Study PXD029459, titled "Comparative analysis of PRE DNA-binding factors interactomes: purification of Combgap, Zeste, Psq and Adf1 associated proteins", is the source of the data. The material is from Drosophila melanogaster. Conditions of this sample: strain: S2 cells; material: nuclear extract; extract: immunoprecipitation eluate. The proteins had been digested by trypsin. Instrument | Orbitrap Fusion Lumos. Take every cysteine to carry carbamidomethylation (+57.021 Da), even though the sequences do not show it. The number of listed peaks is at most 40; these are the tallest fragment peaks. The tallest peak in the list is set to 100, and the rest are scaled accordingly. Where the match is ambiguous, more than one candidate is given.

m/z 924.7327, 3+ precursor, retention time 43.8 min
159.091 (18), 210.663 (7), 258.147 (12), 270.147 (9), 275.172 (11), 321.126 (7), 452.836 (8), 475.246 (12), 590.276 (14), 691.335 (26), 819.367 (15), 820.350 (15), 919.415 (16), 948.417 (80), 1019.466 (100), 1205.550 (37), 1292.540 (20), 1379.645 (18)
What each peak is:
y9	1019.466
y8	948.417
y10	1205.550
y6	691.335
y25^2	1292.540
W immonium	159.091
b10	919.415
b7	590.276
y2-17	258.147
y4	475.246
y2	275.172
b3-18	270.147
Match: TSVSSAGDDVLGGSCSSWAEQTDAEQK 90%
Chemical formula: C111H174N32O49S
Calculated monoisotopic mass: 2771.1828 Da
Error: -2.4 ppm
Intensity explained: 83%
Backbone bonds with an ion: 9 of 26
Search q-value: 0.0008
Source protein: LP18708p (nocte, Q9W2U7)
Location: 942-968
Organism: Drosophila melanogaster
Neutral mass: 2771.176 Da